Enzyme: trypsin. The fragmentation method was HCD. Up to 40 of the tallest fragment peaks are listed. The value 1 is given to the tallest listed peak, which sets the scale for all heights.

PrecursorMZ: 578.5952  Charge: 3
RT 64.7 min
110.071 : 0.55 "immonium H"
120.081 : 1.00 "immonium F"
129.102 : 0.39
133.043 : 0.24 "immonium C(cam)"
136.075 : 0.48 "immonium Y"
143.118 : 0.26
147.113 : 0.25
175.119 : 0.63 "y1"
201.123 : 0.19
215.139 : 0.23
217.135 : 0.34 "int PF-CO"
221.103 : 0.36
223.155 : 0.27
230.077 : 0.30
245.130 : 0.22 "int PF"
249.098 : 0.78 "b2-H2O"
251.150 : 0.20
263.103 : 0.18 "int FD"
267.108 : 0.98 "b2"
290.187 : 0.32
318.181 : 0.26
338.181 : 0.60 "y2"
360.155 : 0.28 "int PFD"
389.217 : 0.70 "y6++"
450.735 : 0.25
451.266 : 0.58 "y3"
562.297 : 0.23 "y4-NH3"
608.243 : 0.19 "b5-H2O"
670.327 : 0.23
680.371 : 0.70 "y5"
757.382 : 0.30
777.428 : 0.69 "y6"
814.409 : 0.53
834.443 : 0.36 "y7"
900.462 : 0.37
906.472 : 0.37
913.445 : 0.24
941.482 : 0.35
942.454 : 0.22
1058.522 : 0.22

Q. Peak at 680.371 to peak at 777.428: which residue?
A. Peak-to-peak difference 97.057; matches proline (P), residue mass 97.053.

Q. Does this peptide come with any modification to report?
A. Yes, the following: carbamidomethylation on C6.

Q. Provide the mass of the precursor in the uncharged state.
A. 1732.764 Da, i.e. (m/z − 1.00728) × 3.

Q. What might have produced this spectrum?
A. EHPFDC(cam)NGPTQIYR
P(correct): 0.99

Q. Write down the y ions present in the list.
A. y1, y2, y3, y5, y6 and y7.